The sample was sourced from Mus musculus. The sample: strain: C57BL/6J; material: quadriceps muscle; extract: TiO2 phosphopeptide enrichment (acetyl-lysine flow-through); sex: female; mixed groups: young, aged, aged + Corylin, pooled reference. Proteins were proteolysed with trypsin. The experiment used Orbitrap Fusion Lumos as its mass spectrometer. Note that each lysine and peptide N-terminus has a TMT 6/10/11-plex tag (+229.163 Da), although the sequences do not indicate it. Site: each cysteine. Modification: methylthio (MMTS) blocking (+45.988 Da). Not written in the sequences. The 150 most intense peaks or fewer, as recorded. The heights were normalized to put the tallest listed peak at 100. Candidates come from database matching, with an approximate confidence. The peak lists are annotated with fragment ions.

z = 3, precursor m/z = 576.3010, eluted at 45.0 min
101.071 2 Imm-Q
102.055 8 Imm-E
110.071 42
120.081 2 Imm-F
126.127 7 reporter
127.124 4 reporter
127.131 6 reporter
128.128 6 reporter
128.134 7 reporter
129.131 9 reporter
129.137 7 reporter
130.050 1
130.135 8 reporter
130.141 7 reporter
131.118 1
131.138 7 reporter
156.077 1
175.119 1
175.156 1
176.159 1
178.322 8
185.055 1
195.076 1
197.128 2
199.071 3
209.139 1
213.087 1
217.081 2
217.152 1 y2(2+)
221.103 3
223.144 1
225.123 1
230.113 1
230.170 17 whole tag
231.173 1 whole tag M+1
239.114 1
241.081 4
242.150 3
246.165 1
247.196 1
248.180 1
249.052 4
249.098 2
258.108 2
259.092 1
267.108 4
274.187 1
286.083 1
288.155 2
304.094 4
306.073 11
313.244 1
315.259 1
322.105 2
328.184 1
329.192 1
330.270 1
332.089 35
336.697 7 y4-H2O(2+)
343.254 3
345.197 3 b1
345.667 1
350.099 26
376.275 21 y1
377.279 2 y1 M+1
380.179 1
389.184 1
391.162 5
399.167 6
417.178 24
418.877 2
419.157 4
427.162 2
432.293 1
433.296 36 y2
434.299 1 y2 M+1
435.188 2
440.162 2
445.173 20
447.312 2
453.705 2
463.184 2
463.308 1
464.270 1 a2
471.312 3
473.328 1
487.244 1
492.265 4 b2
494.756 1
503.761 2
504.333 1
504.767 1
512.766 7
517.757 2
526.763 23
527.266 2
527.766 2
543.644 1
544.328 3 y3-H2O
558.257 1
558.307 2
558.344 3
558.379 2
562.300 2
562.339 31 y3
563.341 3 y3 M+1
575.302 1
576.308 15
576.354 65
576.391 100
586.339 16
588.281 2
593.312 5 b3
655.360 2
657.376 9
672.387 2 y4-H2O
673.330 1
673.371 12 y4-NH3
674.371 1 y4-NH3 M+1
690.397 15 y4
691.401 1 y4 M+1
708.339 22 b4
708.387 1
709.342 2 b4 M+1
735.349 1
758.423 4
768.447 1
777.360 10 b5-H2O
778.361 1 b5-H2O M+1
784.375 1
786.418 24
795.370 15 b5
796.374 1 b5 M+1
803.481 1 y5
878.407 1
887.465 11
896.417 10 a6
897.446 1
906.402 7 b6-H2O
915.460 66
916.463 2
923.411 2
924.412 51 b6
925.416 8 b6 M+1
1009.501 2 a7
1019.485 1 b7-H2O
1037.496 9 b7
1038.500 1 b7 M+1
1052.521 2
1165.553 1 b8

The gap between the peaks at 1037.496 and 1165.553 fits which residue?
The gap amounts to 128.057; the matching residue is glutamine (Q) at residue mass 128.059.

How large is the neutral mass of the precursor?
It is 1725.881 Da, since (m/z − 1.00728) × 3 gives that value.

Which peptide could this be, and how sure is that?
DFTDSQ(+0.98)LQEGK (very high, 99%)

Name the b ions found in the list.
b1, b2, b3, b4, b5, b6, b7 and b8.

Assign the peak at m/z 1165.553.
The peak at m/z 1165.553 is the ion b8, which here means the first 8 residues (DFTDSQLQ), charge 1+.

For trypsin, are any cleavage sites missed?
There are none.